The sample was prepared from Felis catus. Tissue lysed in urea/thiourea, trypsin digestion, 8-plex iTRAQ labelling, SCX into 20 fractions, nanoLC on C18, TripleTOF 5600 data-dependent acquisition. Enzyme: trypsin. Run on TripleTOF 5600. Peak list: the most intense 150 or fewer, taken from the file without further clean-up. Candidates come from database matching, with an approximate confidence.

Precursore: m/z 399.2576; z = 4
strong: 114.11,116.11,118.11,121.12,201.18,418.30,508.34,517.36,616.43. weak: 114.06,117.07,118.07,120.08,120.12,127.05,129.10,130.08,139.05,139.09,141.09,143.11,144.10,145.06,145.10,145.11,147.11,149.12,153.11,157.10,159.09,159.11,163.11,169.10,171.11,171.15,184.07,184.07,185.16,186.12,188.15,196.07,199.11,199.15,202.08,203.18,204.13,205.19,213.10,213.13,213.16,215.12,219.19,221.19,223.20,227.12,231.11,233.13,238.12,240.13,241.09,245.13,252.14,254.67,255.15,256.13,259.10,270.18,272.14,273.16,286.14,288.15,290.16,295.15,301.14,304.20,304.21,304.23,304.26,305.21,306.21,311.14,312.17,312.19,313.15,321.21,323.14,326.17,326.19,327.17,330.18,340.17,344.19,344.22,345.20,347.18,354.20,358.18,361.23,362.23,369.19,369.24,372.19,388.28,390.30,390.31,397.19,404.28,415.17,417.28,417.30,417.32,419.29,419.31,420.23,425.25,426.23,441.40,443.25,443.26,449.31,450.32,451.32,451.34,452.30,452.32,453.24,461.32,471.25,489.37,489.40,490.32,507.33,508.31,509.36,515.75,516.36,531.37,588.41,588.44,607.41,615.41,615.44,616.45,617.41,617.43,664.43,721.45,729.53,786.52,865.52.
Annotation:
- 451.32: y1
- 508.34: y2
- 254.67: y2++
- 607.41: y3
- 664.43: y4
- 721.45: y5
- 361.23: y5++
- 418.30: b1
- 517.36: b2
- 616.43: b3
- 729.53: b4
- 390.30: a1
- 489.37: a2
- 588.44: a3
- 171.11: int LG
- 171.15: int VV-CO
- 185.16: int VL-CO
- 199.15: int VV
- 202.08: int GSG
- 213.16: int VL
- 259.10: int GSGG
- 305.21: cleaved tag
- 114.11: reporter
- 116.11: reporter
- 118.11: reporter
- 120.12: reporter
- 121.12: reporter
- 452.32: y1 isotope
- 617.43: b3 isotope
Call: (+304.21)-LVVLGSGGVGK(+304.21), probability 0.99
Calculated mass: 1593.0075 Da | Precursor mass error: -3.9 ppm | Bond coverage: 9 of 10 | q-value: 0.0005 | Observed mass: 1593.001 Da